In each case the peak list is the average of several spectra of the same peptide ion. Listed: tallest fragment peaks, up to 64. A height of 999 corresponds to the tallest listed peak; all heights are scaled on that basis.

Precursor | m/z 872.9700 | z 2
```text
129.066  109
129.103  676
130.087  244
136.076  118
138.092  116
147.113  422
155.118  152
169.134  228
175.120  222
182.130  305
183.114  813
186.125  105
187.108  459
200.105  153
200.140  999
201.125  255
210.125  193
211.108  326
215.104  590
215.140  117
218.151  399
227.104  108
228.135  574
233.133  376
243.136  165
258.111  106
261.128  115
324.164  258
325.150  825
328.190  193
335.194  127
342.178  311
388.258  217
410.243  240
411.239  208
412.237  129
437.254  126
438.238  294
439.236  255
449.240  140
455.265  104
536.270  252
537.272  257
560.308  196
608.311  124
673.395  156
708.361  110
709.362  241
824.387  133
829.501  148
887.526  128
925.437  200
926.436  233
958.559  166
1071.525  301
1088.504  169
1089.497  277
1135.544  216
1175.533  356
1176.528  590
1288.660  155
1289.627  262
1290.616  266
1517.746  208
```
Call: DVIESDKATLLGDAVAK (high)
Modifications: none | Formula: C75H129N19O28 | Cleavages seen: 9 of 16 | Residues the ladder does not order: D1-V2, E4-K7, T9-L10, G12-D13, A14-V15
Fragment assignments: 129.103 y1-H2O; 130.087 y1-NH3; 147.113 y1; 187.108 a2; 200.140 y2-H2O; 201.125 y2-NH3; 215.104 b2; 218.151 y2; 328.190 b3; 388.258 y4; 560.308 y6; 673.395 y7; 887.526 y9; 958.559 y10

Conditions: Source organism: Escherichia coli. The fragments were produced by HCD.